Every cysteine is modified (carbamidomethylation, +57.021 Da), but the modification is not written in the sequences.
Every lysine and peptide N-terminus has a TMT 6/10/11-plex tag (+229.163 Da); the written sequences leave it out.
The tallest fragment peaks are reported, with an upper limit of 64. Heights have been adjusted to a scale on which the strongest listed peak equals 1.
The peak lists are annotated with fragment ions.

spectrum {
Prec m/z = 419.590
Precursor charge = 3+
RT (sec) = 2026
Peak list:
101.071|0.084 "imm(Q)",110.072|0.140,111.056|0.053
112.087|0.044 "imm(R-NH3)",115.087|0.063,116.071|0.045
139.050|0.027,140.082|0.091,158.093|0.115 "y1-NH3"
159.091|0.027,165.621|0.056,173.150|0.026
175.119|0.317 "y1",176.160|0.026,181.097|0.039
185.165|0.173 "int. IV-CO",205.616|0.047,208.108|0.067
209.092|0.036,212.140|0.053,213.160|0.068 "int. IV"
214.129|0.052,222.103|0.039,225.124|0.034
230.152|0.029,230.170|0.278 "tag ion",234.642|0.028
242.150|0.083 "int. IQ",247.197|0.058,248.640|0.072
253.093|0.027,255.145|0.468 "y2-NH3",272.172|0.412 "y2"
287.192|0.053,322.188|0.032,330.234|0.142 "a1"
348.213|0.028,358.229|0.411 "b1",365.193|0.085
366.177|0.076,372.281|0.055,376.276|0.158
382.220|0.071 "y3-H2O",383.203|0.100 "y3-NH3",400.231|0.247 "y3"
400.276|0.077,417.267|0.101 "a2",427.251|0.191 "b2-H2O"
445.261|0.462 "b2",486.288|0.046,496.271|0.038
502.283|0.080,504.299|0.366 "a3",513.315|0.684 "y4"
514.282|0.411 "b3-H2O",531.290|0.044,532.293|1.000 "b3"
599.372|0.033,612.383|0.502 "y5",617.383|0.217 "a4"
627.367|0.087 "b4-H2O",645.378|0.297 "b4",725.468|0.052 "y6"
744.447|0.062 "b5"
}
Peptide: QSSIVIQPR
Assignment confidence: 99%
Modifications: only the fixed ones
Elemental formula: C52[13C]4H98N15[15N]O16
Monoisotopic mass: 1255.7451 Da
Cleavages seen: 8 of 8
Observed mass: 1255.748 Da
Residues whose order the peaks leave open: none

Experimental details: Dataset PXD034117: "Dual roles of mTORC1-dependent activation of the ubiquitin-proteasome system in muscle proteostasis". The sample comes from Mus musculus. Sample details: material: skeletal muscle. Proteins were subjected to digestion with trypsin. The measurements were made on Q Exactive HF.